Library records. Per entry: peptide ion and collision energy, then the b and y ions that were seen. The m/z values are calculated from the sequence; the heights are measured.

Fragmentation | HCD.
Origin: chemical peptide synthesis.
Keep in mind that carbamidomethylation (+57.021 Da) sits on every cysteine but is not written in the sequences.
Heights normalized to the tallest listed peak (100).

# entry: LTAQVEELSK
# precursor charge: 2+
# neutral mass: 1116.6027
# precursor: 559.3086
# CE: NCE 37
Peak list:
147.113/21 y1
215.139/69 b2
234.145/68 y2
286.176/2 b3
347.229/53 y3
414.235/6 b4
416.724/2 y7^2+
476.271/51 y4
605.314/76 y5
642.346/5 b6
704.383/100 y6
771.388/3 b7
832.441/32 y7
903.478/85 y8
1004.526/34 y9
$$$$

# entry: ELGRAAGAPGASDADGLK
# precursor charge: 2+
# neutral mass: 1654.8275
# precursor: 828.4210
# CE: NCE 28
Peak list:
147.113/31 y1
260.197/6 y2
317.218/100 y3
432.245/12 y4
456.257/6 b4
503.282/51 y5
527.294/3 b5
577.283/3 b13^2+
598.331/10 b6
612.802/2 b14^2+
618.309/6 y6
655.352/7 b7
698.826/20 b16^2+
705.341/12 y7
707.358/11 y16^2+
726.389/60 b8
755.368/18 b17^2+
763.900/44 y17^2+
776.378/3 y8
880.464/3 b10
930.453/51 y10
951.501/18 b11
1001.490/3 y11
1038.533/6 b12
1058.511/10 y12
1129.548/3 y13
1153.560/47 b13
1200.585/6 y14
1224.597/8 b14
1339.624/73 b15
1509.729/20 b17
$$$$

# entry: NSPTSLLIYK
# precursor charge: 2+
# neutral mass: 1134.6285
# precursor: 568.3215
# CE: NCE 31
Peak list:
147.113/10 y1
202.082/26 b2
299.135/2 b3
310.176/24 y2
423.260/12 y3
467.784/100 y8^2+
511.300/4 y9^2+
536.344/10 y4
649.428/8 y5
736.460/32 y6
837.508/37 y7
934.561/70 y8
1021.593/2 y9
$$$$

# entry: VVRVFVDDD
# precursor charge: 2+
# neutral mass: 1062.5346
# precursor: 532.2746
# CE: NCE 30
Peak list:
134.045/41 y1
199.144/13 b2
249.072/63 y2
301.195/11 b5^2+
350.729/4 b6^2+
355.245/18 b3
364.099/20 y3
408.242/7 b7^2+
454.314/15 b4
463.167/6 y4
465.756/5 b8^2+
601.382/80 b5
700.450/85 b6
815.477/100 b7
865.405/21 y7
930.504/45 b8
964.473/7 y8
$$$$

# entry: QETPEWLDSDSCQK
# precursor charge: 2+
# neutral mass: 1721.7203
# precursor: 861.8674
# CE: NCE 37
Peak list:
147.113/13 y1
258.108/72 b2
275.171/17 y2
359.156/52 b3
435.202/41 y3
522.234/90 y4
637.261/36 y5
724.293/72 y6
839.320/100 y7
952.404/80 y8
1138.483/54 y9
1267.526/10 y10
1364.579/54 y11
$$$$

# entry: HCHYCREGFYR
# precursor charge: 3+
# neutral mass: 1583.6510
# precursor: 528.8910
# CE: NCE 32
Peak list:
175.119/13 y1
298.097/30 b2
338.182/1 y2
414.212/2 y6^2+
435.156/2 b3
457.679/1 b6^2+
485.251/2 y3
494.227/5 y7^2+
542.272/6 y4
550.711/1 b8^2+
575.759/17 y8^2+
624.245/4 b9^2+
644.288/79 y9^2+
671.315/6 y5
705.777/2 b10^2+
724.303/100 y10^2+
$$$$

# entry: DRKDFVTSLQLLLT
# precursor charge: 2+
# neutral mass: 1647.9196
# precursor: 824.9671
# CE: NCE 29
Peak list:
233.150/17 y2
272.135/3 b2
515.257/10 b4
531.783/11 b9^2+
595.812/62 b10^2+
652.354/100 b11^2+
662.326/8 b5
708.896/68 b12^2+
761.394/19 b6
765.438/26 b13^2+
862.442/13 b7
949.474/5 b8
1062.558/16 b9
1190.616/20 b10
1303.700/19 b11
1416.785/13 b12
$$$$

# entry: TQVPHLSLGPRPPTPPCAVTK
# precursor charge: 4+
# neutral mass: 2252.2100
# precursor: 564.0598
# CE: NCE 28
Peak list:
147.113/6 y1
230.114/57 b2
248.160/10 y2
282.150/7 b5^2+
329.182/8 b3
338.692/5 b6^2+
347.229/1 y3
382.208/5 b7^2+
386.705/17 y7^2+
418.266/2 y4
426.235/2 b4
428.579/1 b12^3+
467.261/2 b9^2+
494.612/2 b14^3+
563.294/9 b5
564.315/92 y16^3+
578.297/1 y5
610.001/60 y17^3+
636.337/8 b18^3+
642.352/77 y18^3+
660.858/16 y12^2+
675.375/100 y19^3+
676.378/22 b6
689.369/31 y13^2+
718.061/10 y20^3+
741.415/14 b14^2+
745.911/20 y14^2+
763.410/2 b7
772.402/10 y7
789.427/48 y15^2+
789.941/42 b15^2+
845.969/22 y16^2+
914.499/8 y17^2+
954.001/2 b18^2+
963.025/9 y18^2+
$$$$

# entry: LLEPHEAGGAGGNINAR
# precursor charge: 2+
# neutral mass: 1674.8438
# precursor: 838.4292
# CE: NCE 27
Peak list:
175.119/2 y1
227.175/7 b2
246.156/1 y2
356.218/3 b3
360.199/2 y3
590.330/4 b5
612.297/13 y13^2+
644.347/1 y6
660.824/100 y14^2+
701.369/8 y7
719.372/8 b6
725.345/10 y15^2+
772.406/3 y8
781.887/3 y16^2+
790.409/7 b7
829.427/12 y9
847.431/2 b8
886.449/18 y10
904.452/1 b9
957.486/23 y11
975.489/3 b10
1086.529/15 y12
1223.588/4 y13
1320.640/10 y14
1449.683/1 y15
$$$$

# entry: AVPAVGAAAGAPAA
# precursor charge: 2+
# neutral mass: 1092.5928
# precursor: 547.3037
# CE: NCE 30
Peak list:
161.092/4 y2
171.113/6 b2
258.145/100 y3
268.166/12 b3
329.182/3 y4
339.203/7 b4
386.203/1 y5
438.271/4 b5
457.241/2 y6
495.293/2 b6
528.278/2 y7
566.330/4 b7
637.367/4 b8
708.404/2 b9
765.425/5 b10
836.462/7 b11
923.495/2 y12
$$$$

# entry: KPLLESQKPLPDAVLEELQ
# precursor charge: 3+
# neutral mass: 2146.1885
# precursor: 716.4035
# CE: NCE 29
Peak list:
147.076/100 y1
226.155/2 b2
260.160/28 y2
339.239/3 b3
389.203/1 y3
452.323/4 b4
567.848/2 b10^2+
581.366/4 b5
668.398/2 b6
673.888/2 b12^2+
709.406/11 b13^2+
758.940/39 b14^2+
796.456/5 b7
815.482/22 b15^2+
880.004/26 b16^2+
924.551/4 b8
944.525/57 b17^2+
1001.067/19 b18^2+
1134.688/4 b10
$$$$

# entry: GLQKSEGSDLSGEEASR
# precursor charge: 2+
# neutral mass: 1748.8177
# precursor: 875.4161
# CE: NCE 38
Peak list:
171.113/28 b2
175.119/17 y1
262.151/6 y2
299.171/20 b3
333.188/22 y3
427.266/1 b4
462.231/21 y4
514.298/12 b5
591.273/5 y5
643.341/4 b6
648.295/18 y6
726.334/15 y14^2+
735.327/33 y7
848.411/68 y8
963.438/17 y9
1050.470/19 y10
1107.491/70 y11
1236.534/39 y12
1323.566/100 y13
1451.661/18 y14
$$$$